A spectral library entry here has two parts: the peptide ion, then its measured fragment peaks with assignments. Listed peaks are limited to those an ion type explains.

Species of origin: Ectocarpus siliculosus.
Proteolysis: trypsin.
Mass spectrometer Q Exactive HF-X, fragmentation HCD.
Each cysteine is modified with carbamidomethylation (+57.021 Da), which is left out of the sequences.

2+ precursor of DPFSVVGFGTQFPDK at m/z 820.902
120.081	100 <Imm-F>
129.103	38 <y1-18>
147.113	20 <y1>
185.092	16 <a2>
213.087	25 <b2>
332.161	10 <a3>
359.193	35 <y3>
360.155	23 <b3>
429.178	47 <b4-18>
447.188	21 <b4>
506.262	16 <y4>
528.245	34 <b5-18>
546.255	10 <b5>
792.389	15 <y7>
996.482	43 <y9>
1095.549	35 <y10>
1194.627	11 <y11>
1281.653	13 <y12>
1282.649	14 <y12 13C>
Confidence: almost certain, 99%

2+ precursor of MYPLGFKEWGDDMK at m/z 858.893
120.081	8 <Imm-F>
129.103	24 <y1-18>
130.087	14 <y1-17>
136.076	17 <Imm-Y>
147.113	25 <y1>
183.150	35 <int PL-28>
211.145	17 <int PL>
267.117	88 <a2>
268.166	14 <int PLG>
278.154	48 <y2>
295.111	26 <b2>
392.164	10 <b3>
393.179	12 <y3>
415.236	7 <int PLGF>
565.228	12 <y5>
606.772	8 <y10^2>
663.314	11 <y11^2>
672.374	5 <int PLGFKE>
702.831	7 <y12-18^2>
711.841	100 <y12^2>
751.309	17 <y6>
793.373	11 <y13^2>
880.352	13 <y7>
990.429	13 <y8-18>
1008.446	14 <y8>
1155.513	7 <y9>
1212.538	28 <y10>
1325.622	10 <y11>
1422.676	26 <y12>
Confidence: almost certain, 99%

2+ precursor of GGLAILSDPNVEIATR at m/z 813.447
155.081	6 <int AT-18>
157.134	8 <int LA-28>
171.113	6 <int GL>
173.093	6 <int AT>
173.129	18 <int LS-28>
175.119	24 <y1>
183.113	6 <int LS-18>
185.128	12 <int LA>
199.181	12 <int IL-28>
200.139	7 <a3>
201.124	13 <int LS>
227.175	8 <int IL>
228.134	53 <b3>
242.150	8 <int GLA>
271.177	20 <a4>
299.171	92 <b4>
316.151	5 <int LSD>
347.202	7 <y3>
384.262	28 <a5>
412.256	38 <b5>
460.287	6 <y4>
589.332	5 <y5>
899.495	100 <y8>
1014.521	19 <y9>
1101.554	55 <y10>
1214.639	49 <y11>
1327.715	12 <y12>
Confidence: almost certain, 99%